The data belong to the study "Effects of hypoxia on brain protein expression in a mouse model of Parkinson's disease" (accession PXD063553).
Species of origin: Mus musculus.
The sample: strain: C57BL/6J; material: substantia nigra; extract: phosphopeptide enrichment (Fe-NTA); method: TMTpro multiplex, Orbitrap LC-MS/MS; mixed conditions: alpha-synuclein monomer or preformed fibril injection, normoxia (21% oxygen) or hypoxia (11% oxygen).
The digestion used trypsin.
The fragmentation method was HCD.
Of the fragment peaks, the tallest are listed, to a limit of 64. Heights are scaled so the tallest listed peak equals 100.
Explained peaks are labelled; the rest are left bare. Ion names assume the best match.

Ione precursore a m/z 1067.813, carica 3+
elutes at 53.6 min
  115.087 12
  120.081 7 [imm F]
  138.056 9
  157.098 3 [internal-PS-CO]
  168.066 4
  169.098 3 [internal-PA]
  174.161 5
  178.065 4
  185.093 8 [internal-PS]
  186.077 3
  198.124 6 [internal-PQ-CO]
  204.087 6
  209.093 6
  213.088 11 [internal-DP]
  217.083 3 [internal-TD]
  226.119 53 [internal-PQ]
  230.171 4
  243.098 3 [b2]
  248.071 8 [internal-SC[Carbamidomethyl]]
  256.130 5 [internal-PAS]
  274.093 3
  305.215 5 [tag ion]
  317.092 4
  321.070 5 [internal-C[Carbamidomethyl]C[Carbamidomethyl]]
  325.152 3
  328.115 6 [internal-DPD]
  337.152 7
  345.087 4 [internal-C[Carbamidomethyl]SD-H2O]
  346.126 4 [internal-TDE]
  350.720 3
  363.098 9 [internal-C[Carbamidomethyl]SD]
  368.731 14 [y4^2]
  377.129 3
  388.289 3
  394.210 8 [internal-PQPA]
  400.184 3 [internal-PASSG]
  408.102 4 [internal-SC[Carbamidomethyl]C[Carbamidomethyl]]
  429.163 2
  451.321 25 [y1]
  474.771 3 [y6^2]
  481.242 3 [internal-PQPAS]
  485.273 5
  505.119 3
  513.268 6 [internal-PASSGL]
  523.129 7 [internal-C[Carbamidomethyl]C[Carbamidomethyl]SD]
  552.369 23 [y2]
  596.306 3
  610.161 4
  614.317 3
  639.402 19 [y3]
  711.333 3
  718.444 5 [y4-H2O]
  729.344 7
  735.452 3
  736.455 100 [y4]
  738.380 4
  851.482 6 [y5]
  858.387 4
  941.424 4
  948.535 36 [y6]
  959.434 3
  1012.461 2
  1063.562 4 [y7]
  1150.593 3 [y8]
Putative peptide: [Acetyl]-AEPQPASSGLTDETAFSC[Carbamidomethyl]C[Carbamidomethyl]SDPDPSTK[TMTpro] - 90%
Formula: C126[13C]7H206N32[15N]2O53S2 | Theoretical neutral mass: 3200.4086 Da | Intensity explained: 76% | Bonds covered: 9 of 26 | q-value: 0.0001 | Source protein: Lactoylglutathione lyase (Glo1, Q9CPU0) | Residues: 2-28 | Protein's organism: Mus musculus